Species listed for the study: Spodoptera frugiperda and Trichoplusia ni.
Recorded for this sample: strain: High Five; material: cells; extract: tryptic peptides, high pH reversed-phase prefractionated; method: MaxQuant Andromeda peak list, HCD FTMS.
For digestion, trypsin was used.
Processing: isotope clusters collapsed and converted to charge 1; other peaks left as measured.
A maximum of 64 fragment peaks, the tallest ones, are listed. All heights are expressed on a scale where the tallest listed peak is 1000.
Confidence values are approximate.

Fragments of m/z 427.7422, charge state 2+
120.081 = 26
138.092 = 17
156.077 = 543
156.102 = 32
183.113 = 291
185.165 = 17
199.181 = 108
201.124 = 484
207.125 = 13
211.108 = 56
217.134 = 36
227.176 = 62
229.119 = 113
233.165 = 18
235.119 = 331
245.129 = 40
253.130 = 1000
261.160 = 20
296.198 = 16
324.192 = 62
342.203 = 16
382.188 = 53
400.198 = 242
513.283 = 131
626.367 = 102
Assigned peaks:
  120.081 immonium F
  156.077 y1+
  199.181 LL-CO internal
  201.124 a2+
  211.108 b2-H2O+
  217.134 FP-CO internal
  227.176 LL internal
  229.119 b2+
  233.165 LF-CO internal
  235.119 y2-H2O+
  245.129 FP internal
  253.130 y2+
  261.160 LF internal
  324.192 b3-H2O+
  342.203 b3+
  382.188 y3-H2O+
  400.198 y3+
  513.283 y4+
  626.367 y5+
Peptide call: EVLLFPH (near certain)
Molecular formula: C42H63N9O10
Error: +0.1 ppm
Bond coverage: 5 of 6
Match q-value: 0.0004
Protein: Lysine--tRNA ligase (LOC113493447, A0A7E5VG71)
Organism: Trichoplusia ni